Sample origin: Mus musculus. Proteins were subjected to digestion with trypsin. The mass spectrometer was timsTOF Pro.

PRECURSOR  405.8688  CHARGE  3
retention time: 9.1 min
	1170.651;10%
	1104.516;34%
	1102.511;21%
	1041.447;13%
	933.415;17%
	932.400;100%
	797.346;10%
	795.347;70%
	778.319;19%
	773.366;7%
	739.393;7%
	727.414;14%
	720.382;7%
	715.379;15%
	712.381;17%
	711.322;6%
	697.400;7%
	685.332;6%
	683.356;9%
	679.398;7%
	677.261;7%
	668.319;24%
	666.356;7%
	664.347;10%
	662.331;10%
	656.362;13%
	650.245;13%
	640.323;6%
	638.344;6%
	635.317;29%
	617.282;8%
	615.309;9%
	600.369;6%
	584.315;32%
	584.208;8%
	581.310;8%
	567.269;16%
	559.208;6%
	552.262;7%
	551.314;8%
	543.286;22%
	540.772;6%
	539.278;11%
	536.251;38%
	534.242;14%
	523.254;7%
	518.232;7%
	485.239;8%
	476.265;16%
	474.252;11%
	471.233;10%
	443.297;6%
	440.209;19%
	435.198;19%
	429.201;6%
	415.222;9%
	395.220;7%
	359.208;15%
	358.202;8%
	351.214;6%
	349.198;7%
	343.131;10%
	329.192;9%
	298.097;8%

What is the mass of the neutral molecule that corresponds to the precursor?
Take the m/z, subtract 1.00728, multiply what remains by 3, and you get 1214.585 Da.

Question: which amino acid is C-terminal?
Lysine (K)

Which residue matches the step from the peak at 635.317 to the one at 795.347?
The observed gap, 160.030, agrees with the residue mass of cysteine (C) with carbamidomethylation, 160.031.

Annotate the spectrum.
435.20: y3 +C[Carbamidomethyl]QK
536.25: y4 +T
635.32: y5 +V
795.35: y6 +C[Carbamidomethyl]
932.40: y7 +H
523.25: y8++ +I
1102.51: y9 +G
518.23: y4-H2O
778.32: y6-NH3

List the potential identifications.
LGIHC[Carbamidomethyl]VTC[Carbamidomethyl]QK
Probability: 99%

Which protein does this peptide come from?
Serine/threonine-protein kinase BRSK2 (Brsk2, Q69Z98), residues 36 to 45.

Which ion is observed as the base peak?
Peak m/z 932.400 -> y7: the last 7 residues (HCVTCQK), charge 1+.

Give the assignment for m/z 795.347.
That peak, m/z 795.347, is y6: the last 6 residues (CVTCQK), charge 1+.